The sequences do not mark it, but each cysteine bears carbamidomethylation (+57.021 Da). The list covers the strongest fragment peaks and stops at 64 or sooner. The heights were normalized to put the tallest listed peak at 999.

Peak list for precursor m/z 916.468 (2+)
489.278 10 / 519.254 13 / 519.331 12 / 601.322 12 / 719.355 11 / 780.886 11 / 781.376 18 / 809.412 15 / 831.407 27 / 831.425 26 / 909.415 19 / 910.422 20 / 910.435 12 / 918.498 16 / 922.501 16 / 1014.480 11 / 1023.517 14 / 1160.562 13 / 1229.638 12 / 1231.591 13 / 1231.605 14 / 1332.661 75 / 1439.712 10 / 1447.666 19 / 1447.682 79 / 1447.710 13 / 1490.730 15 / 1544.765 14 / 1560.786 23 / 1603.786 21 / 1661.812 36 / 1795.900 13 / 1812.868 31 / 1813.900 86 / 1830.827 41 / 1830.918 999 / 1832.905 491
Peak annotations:
  489.278 y4
  781.376 y6 +YE
  910.422 y7 +E
  1023.517 y8 +I
  1160.562 y9 +H
  1231.605 y10 +A
  1332.661 y11 +T
  1447.682 y12 +N[Deamidated]
  1560.786 y13 +I
  780.886 y13 2+
  1661.812 y14 +T
  831.407 y14 2+
  601.322 b6
  809.412 b8 +AH
  922.501 b9 +I
Plausible peptides:
1. GITIN[Deamidated]TAHIEYETVNR 99%
Share of listed intensity explained: 17%
Cleavages seen: 10 of 15
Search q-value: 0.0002
Protein match: Elongation factor Tu (tuf, A0A3M7TJ53)

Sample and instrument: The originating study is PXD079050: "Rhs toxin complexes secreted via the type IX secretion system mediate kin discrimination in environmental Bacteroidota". This one is from Chryseobacterium nematophagum. Experimental condition: material: culture supernatant (secreted proteins); time: overnight culture; extract: TCA precipitation. Protein digestion was performed with trypsin. The peptides were measured on timsTOF HT.